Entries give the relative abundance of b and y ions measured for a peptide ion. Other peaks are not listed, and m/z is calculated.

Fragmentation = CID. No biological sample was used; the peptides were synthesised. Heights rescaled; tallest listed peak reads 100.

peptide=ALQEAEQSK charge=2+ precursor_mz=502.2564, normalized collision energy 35
[
peak 147.11 2 = y1+
peak 185.13 14 = b2+
peak 234.14 5 = y2+
peak 246.13 1 = y4++
peak 313.19 10 = b3+
peak 362.20 8 = y3+
peak 410.20 100 = y7++
peak 442.23 12 = b4+
peak 466.74 12 = y8++
peak 491.25 16 = y4+
peak 513.27 4 = b5+
peak 562.28 21 = y5+
peak 642.31 5 = b6+
peak 691.33 43 = y6+
peak 770.37 10 = b7+
peak 819.38 42 = y7+
peak 857.40 7 = b8+
]

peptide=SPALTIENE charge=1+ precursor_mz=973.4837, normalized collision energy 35
[
peak 369.21 9 = b4+
peak 391.15 4 = y3+
peak 470.26 31 = b5+
peak 504.23 6 = y4+
peak 583.34 56 = b6+
peak 605.28 24 = y5+
peak 712.39 100 = b7+
peak 718.36 24 = y6+
peak 789.40 15 = y7+
peak 826.43 78 = b8+
peak 886.45 4 = y8+
]

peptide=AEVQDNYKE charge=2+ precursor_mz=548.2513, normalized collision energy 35
[
peak 201.09 51 = b2+
peak 276.16 17 = y2+
peak 277.13 4 = y4++
peak 300.16 26 = b3+
peak 428.21 23 = b4+
peak 439.22 17 = y3+
peak 448.21 92 = y7++
peak 474.72 15 = b8++
peak 512.73 17 = y8++
peak 657.28 21 = b6+
peak 668.29 62 = y5+
peak 796.35 85 = y6+
peak 820.35 15 = b7+
peak 895.42 100 = y7+
peak 948.44 30 = b8+
]

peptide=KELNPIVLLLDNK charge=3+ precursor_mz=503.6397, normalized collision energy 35
[
peak 243.14 1 = b4++
peak 261.16 8 = y2+
peak 291.67 8 = b5++
peak 301.68 9 = y5++
peak 348.21 68 = b6++
peak 358.22 21 = y6++
peak 371.23 2 = b3+
peak 376.18 53 = y3+
peak 397.74 70 = b7++
peak 407.76 23 = y7++
peak 454.28 63 = b8++
peak 485.27 23 = b4+
peak 489.27 100 = y4+
peak 510.83 43 = b9++
peak 567.37 93 = b10++
peak 569.85 1 = y10++
peak 582.32 14 = b5+
peak 602.35 51 = y5+
peak 624.88 10 = b11++
peak 626.39 2 = y11++
peak 681.90 7 = b12++
peak 695.41 29 = b6+
peak 715.43 40 = y6+
peak 794.48 31 = b7+
peak 814.50 57 = y7+
peak 907.56 16 = b8+
peak 1020.65 4 = b9+
]

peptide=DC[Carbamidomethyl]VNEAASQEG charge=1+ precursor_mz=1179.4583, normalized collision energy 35
[
peak 489.18 2 = b4+
peak 491.21 2 = y5+
peak 562.25 4 = y6+
peak 618.22 4 = b5+
peak 689.26 12 = b6+
peak 691.29 5 = y7+
peak 760.29 38 = b7+
peak 805.33 7 = y8+
peak 847.33 20 = b8+
peak 904.40 5 = y9+
peak 975.38 35 = b9+
peak 1064.43 2 = y10+
peak 1104.43 100 = b10+
]

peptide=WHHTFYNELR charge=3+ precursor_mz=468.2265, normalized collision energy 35
[
peak 175.12 12 = y1+
peak 266.15 8 = y4++
peak 281.63 4 = b4++
peak 288.20 61 = y2+
peak 324.15 24 = b2+
peak 347.68 27 = y5++
peak 355.16 41 = b5++
peak 417.25 31 = y3+
peak 421.21 10 = y6++
peak 436.70 49 = b6++
peak 461.20 27 = b3+
peak 493.72 16 = b7++
peak 531.29 100 = y4+
peak 540.27 27 = y8++
peak 558.24 43 = b8++
peak 562.25 8 = b4+
peak 608.80 65 = y9++
peak 614.78 6 = b9++
peak 694.35 92 = y5+
peak 709.32 10 = b5+
peak 841.42 6 = y6+
peak 872.38 4 = b6+
peak 942.47 2 = y7+
]

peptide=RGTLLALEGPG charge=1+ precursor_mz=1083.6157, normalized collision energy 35
[
peak 428.26 1 = b4+
peak 541.35 3 = b5+
peak 612.38 4 = b6+
peak 725.47 8 = b7+
peak 854.51 100 = b8+
peak 911.53 10 = b9+
peak 1008.58 3 = b10+
]

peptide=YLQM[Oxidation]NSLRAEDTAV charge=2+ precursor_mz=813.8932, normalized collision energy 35
[
peak 405.20 5 = y4+
peak 534.24 2 = y5+
peak 547.28 2 = b9++
peak 552.25 2 = b4+
peak 605.28 3 = y6+
peak 611.80 9 = b10++
peak 666.29 5 = b5+
peak 669.31 20 = b11++
peak 675.82 11 = y12++
peak 719.84 76 = b12++
peak 732.36 10 = y13++
peak 753.32 2 = b6+
peak 755.35 100 = b13++
peak 761.38 7 = y7+
peak 866.41 2 = b7+
peak 874.46 2 = y8+
peak 961.49 2 = y9+
peak 1022.51 12 = b8+
peak 1075.54 3 = y10+
peak 1093.55 9 = b9+
peak 1222.59 24 = b10+
peak 1337.62 7 = b11+
peak 1350.63 1 = y12+
peak 1438.66 2 = b12+
]

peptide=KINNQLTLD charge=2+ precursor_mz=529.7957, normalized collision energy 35
[
peak 242.19 5 = b2+
peak 247.13 35 = y2+
peak 348.18 19 = y3+
peak 356.23 6 = b3+
peak 406.73 16 = b7++
peak 461.26 19 = y4+
peak 463.28 86 = b8++
peak 470.27 13 = b4+
peak 589.32 10 = y5+
peak 598.33 22 = b5+
peak 703.36 13 = y6+
peak 711.41 49 = b6+
peak 812.46 100 = b7+
peak 817.41 6 = y7+
peak 925.55 19 = b8+
]

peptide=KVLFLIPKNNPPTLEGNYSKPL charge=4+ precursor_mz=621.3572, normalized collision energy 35
[
peak 229.15 28 = y2+
peak 304.18 2 = y5++
peak 357.25 10 = y3+
peak 361.20 3 = y6++
peak 389.71 5 = y7++
peak 422.26 2 = b11+++
peak 444.28 24 = y4+
peak 454.23 4 = y8++
peak 454.61 2 = b12+++
peak 488.32 5 = b4+
peak 510.77 5 = y9++
peak 525.99 2 = b14+++
peak 527.34 2 = b9++
peak 557.96 1 = y15+++
peak 561.30 1 = y10++
peak 569.01 15 = b15+++
peak 584.37 31 = b10++
peak 588.01 10 = b16+++
peak 590.31 3 = y16+++
peak 601.41 11 = b5+
peak 607.34 20 = y5+
peak 609.82 6 = y11++
peak 626.03 2 = b17+++
peak 632.89 3 = b11++
peak 658.35 3 = y12++
peak 665.70 4 = y18+++
peak 680.38 63 = b18+++
peak 709.39 19 = b19+++
peak 714.49 18 = b6+
peak 715.37 8 = y13++
peak 721.39 8 = y6+
peak 731.94 17 = b13++
peak 752.42 100 = y20+++
peak 772.39 1 = y14++
peak 778.41 17 = y7+
peak 784.44 5 = b21+++
peak 785.44 10 = y21+++
peak 788.48 21 = b14++
peak 811.54 1 = b7+
peak 853.01 21 = b15++
peak 881.52 10 = b16++
peak 884.97 4 = y16++
peak 907.45 9 = y8+
peak 938.54 23 = b17++
peak 939.64 8 = b8+
peak 1020.54 14 = y9+
peak 1063.59 50 = b19++
]

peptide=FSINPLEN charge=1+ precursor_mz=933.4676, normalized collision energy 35
[
peak 348.19 1 = b3+
peak 375.19 2 = y3+
peak 462.23 7 = b4+
peak 472.24 100 = y4+
peak 559.29 6 = b5+
peak 586.28 26 = y5+
peak 672.37 16 = b6+
peak 699.37 8 = y6+
peak 786.40 3 = y7+
peak 801.41 86 = b7+
]

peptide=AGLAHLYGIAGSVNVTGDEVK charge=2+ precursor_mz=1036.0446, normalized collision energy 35
[
peak 375.22 4 = y3+
peak 450.25 16 = b5+
peak 490.25 4 = y4+
peak 547.27 12 = y5+
peak 556.30 1 = b12++
peak 563.33 42 = b6+
peak 648.32 25 = y6+
peak 662.85 1 = b14++
peak 712.39 4 = b15++
peak 726.39 52 = b7+
peak 747.39 9 = y7+
peak 783.41 21 = b8+
peak 848.94 2 = b18++
peak 861.43 28 = y8+
peak 879.95 40 = y17++
peak 896.50 73 = b9+
peak 913.46 9 = b19++
peak 915.47 17 = y18++
peak 960.50 17 = y9+
peak 962.99 11 = b20++
peak 967.54 72 = b10+
peak 972.02 2 = y19++
peak 1000.53 4 = y20++
peak 1024.56 14 = b11+
peak 1047.53 15 = y10+
peak 1104.55 88 = y11+
peak 1111.59 11 = b12+
peak 1175.59 100 = y12+
peak 1210.66 12 = b13+
peak 1288.67 19 = y13+
peak 1324.70 9 = b14+
peak 1345.70 85 = y14+
peak 1423.77 25 = b15+
peak 1508.76 93 = y15+
peak 1524.82 8 = b16+
peak 1581.84 2 = b17+
peak 1621.84 29 = y16+
peak 1696.87 9 = b18+
peak 1758.90 5 = y17+
peak 1825.91 11 = b19+
peak 1924.98 3 = b20+
]

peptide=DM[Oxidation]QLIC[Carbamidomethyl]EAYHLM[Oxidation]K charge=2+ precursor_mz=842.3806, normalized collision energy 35
[
peak 263.07 3 = b2+
peak 294.15 4 = y2+
peak 389.70 1 = y6++
peak 391.13 13 = b3+
peak 407.23 7 = y3+
peak 454.22 1 = y7++
peak 504.21 24 = b4+
peak 534.24 2 = y8++
peak 544.29 18 = y4+
peak 590.78 13 = y9++
peak 617.30 11 = b5+
peak 639.27 9 = b10++
peak 647.32 8 = y10++
peak 695.81 6 = b11++
peak 707.35 16 = y5+
peak 711.35 18 = y11++
peak 769.33 40 = b12++
peak 777.33 18 = b6+
peak 778.39 66 = y6+
peak 784.87 100 = y12++
peak 906.37 4 = b7+
peak 907.43 15 = y7+
peak 977.41 7 = b8+
peak 1067.46 63 = y8+
peak 1140.47 7 = b9+
peak 1180.55 37 = y9+
peak 1277.53 10 = b10+
peak 1293.63 11 = y10+
peak 1390.61 9 = b11+
peak 1421.69 3 = y11+
peak 1537.65 6 = b12+
]